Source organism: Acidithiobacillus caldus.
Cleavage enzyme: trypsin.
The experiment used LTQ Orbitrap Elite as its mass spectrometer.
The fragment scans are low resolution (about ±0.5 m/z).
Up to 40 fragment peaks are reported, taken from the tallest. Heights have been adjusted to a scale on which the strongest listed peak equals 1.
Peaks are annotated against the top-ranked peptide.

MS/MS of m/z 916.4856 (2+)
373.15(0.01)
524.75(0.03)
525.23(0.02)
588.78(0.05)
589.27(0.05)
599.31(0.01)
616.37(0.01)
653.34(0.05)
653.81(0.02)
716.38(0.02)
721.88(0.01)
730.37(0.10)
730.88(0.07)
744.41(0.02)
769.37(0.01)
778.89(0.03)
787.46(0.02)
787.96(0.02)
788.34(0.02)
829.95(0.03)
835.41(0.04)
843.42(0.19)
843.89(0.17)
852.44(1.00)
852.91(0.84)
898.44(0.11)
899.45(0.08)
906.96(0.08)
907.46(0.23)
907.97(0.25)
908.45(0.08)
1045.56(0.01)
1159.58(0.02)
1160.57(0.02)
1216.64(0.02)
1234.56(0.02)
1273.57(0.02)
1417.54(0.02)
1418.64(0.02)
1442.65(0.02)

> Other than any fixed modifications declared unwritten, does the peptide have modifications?
No reportable modification.

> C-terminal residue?
Lysine (K)

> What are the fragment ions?
616.37	y5+
744.41	y6+ +Q
588.78	y9++ +YRL
653.34	y10++ +E
1216.64	b10+
730.37	b12++ +SR
778.89	b13++ +P
843.42	b14++ +E
1442.65	b12-NH3+
907.46	precursor-H2O++

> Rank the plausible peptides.
GQVLEEYRLQSRPEK (prob. 99%)

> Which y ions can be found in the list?
y5, y6, y9 and y10.